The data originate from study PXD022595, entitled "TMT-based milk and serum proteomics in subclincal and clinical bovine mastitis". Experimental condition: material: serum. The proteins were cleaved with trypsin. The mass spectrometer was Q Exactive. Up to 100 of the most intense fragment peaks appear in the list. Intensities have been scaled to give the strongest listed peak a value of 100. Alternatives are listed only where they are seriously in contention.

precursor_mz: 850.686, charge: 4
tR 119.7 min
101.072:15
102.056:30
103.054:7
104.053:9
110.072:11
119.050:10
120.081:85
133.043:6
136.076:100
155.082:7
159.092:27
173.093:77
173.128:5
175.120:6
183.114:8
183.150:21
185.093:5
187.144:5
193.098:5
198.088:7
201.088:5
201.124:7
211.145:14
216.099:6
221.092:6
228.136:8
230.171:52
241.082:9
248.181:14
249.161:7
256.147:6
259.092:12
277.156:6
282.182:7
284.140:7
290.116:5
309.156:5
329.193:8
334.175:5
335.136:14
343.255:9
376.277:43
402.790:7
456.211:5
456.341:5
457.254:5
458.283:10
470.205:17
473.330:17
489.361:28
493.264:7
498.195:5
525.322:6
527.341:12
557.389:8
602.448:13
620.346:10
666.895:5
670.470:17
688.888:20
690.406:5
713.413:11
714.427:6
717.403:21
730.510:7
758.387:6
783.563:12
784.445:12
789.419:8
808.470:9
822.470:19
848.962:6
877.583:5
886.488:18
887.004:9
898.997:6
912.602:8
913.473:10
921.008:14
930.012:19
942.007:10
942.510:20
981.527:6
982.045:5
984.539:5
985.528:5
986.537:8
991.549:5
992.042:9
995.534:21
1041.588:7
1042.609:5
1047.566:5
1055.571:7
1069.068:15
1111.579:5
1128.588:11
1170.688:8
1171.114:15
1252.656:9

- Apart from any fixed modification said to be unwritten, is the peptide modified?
  Yes, the peptide has a TMT 6/10/11-plex tag on the N-terminus and a TMT 6/10/11-plex tag on K8.

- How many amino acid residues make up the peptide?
  It contains 26 residues.

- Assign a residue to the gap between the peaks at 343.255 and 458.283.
  The difference is 115.028, which corresponds to aspartate (D), residue mass 115.027.

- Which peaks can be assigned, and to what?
  173.093: y2+, 343.255: b1+, 458.283: b2+, 789.419: b5+, 688.888: b8++, 717.403: b9++, 822.470: b11++, 886.488: b12++, 930.012: b13++, 995.534: b14++, 1069.068: b15++, 1171.114: b17++, 1252.656: b18++, 155.082: y2-H2O+, 921.008: b13-H2O++, 986.537: b14-H2O++, 334.175: int(GYL), 335.136: int(YGN), 101.072: Imm-Q, 102.056: Imm-E, 104.053: Imm-M, 120.081: Imm-F, 136.076: Imm-Y, 230.171: whole tag

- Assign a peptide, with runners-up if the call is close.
    (tmt)-LDTTETEK(tmt)GPIQSMFFGYLLYGNYPG 99%

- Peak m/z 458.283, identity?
  m/z: 458.283 | Ion: b2+ | Description: the first 2 residues (LD), charge 1+

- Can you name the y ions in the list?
  y2.